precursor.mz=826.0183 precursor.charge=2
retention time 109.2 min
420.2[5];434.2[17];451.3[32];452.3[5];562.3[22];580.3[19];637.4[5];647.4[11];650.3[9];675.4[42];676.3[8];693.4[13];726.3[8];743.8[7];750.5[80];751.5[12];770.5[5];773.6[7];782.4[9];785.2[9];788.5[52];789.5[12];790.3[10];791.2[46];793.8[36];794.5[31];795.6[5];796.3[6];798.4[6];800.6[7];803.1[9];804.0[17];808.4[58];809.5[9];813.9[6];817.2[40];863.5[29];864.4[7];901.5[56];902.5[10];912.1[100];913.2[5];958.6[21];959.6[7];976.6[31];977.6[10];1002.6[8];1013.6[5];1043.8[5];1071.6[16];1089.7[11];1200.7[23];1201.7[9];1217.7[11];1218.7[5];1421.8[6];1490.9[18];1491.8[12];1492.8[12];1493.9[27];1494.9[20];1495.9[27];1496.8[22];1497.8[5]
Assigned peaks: 451.3 -> y1 +K(tmtpro); 580.3 -> y2 +E; 693.4 -> y3 +L; 750.5 -> y4 +G; 863.5 -> y5 +I; 976.6 -> y6 +L; 1089.7 -> y7 +I; 1217.7 -> y8 +Q; 434.2 -> b1 +(tmtpro)-E; 562.3 -> b2 +Q; 675.4 -> b3 +I; 788.5 -> b4 +L; 901.5 -> b5 +I; 958.6 -> b6 +G; 1071.6 -> b7 +L; 1200.7 -> b8 +E; 770.5 -> b4-H2O; 647.4 -> a3; 817.2 -> prec-H2O++; 452.3 -> y1 isotope; 751.5 -> y4 isotope; 789.5 -> b4 isotope; 864.4 -> y5 isotope; 902.5 -> b5 isotope; 977.6 -> y6 isotope; 1201.7 -> b8 isotope; 1218.7 -> y8 isotope
Best match: (tmtpro)-EQILIGLEK(tmtpro), 0.99
Modifications: a TMTpro tag on the N-terminus and a TMTpro tag on K9
Molecular formula: C63[13C]14H133N13[15N]4O21
Error: +0.5 ppm
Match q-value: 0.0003
Protein match: Terminal uridylyltransferase 4 (TUT4, Q5TAX3)
Protein positions: 973-981
Taxon: Homo sapiens
Order taken from the database: none

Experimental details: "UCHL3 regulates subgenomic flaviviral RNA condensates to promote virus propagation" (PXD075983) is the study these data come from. Taxon: Homo sapiens. The study asks which host proteins associate with Zika virus subgenomic flaviviral RNA (sfRNA) during infection. HEK293 cells expressing a BoxB-tagged sfRNA or a control RNA motif together with the BASU biotin ligase were infected with Zika virus or mock-infected, and biotinylated proteins were captured on streptavidin and quantified by isobaric-labelled LC-MS/MS. Protease used: trypsin. Recorded with CID fragmentation (instrument: Q Exactive HF). The fragment scans are low resolution (about ±0.5 m/z).